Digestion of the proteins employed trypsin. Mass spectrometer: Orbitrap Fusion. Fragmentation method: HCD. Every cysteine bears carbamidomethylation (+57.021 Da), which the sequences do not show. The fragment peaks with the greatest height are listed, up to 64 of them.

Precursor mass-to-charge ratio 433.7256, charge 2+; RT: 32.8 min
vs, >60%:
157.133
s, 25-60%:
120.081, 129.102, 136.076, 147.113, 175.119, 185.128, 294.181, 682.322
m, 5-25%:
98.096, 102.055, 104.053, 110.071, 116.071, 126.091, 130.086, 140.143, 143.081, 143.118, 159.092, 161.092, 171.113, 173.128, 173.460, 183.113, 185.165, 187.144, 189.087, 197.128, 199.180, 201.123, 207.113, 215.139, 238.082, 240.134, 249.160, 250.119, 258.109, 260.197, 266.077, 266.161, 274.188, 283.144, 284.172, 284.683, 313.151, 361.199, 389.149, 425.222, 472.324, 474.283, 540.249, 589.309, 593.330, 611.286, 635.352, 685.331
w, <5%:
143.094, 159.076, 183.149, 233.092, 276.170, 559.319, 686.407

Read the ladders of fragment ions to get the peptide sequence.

Converting the precursor at m/z 433.7256 (2+) to neutral mass gives 865.437 Da.

y ladder as read from the C-terminus, with water plus a proton (19.018) as the base:
y1 147.113: +128.095 = K
y2 294.181: +147.068 = F
y3 425.222: +131.041 = M
y4 540.249: +115.027 = D
y5 611.286: +71.037 = A
y6 682.322: +71.036 = A
From the final y ion to the whole peptide (MH+): 184.12 = a gap that fits A + L/I (order open)

The steps fix [gap 184.12]AADMFK, where a mass stands for residues that they leave open.

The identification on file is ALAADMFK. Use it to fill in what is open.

184.12: AL, 184.121 by calculation
Whole peptide: calculated 865.437 Da, measured 865.437.

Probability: 0.99
Labelled peaks: 104.053 [imm M] | 120.081 [imm F] | 129.102 [y1-H2O] | 130.086 [y1-NH3] | 147.113 [y1] | 157.133 [a2] | 185.128 [b2] | 258.109 [AAD internal] | 276.170 [y2-H2O] | 294.181 [y2] | 389.149 [AADM internal] | 425.222 [y3] | 540.249 [y4] | 611.286 [y5] | 682.322 [y6]